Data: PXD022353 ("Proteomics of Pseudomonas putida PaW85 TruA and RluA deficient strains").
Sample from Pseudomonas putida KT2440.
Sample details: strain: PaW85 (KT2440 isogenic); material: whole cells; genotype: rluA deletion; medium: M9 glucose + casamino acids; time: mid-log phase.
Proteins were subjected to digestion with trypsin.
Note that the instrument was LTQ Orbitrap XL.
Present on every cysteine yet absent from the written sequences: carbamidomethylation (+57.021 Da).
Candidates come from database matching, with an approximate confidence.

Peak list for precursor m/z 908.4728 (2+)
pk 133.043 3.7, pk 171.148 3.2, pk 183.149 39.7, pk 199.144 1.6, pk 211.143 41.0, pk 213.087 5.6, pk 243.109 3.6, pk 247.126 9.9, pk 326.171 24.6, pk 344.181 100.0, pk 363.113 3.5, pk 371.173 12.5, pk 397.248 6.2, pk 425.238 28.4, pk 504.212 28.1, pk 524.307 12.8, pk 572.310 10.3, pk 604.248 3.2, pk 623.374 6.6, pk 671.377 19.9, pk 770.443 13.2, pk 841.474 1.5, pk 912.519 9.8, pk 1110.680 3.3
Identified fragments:
- 247.126: y2 +LD
- 344.181: y3 +P
- 504.212: y4 +C
- 199.144: b2 +VV
- 524.307: b5 +PDL
- 623.374: b6 +V
- 770.443: b7 +F
- 326.171: y3-H2O
- 171.148: a2
- 183.149: int. PL-CO
- 211.143: int. PL
- 213.087: int. PD
- 363.113: int. MAC
- 371.173: int. CPL
- 425.238: int. VPDL
- 572.310: int. PDLVF
- 671.377: int. PDLVFV
- 133.043: Imm-C(cam)
Likeliest peptide: VVPDLVFVGLAMACPLD, 0.90
Modified residues: only the fixed ones
Formula: C83H134N18O23S2
Calculated monoisotopic mass: 1814.9311 Da
Error: -0.0 ppm
Share of listed intensity explained: 93%
Protein's organism: Pseudomonas putida
Neutral mass: 1814.931 Da
Stretches of unproven order: P3-L5, V8-A13, L16-D17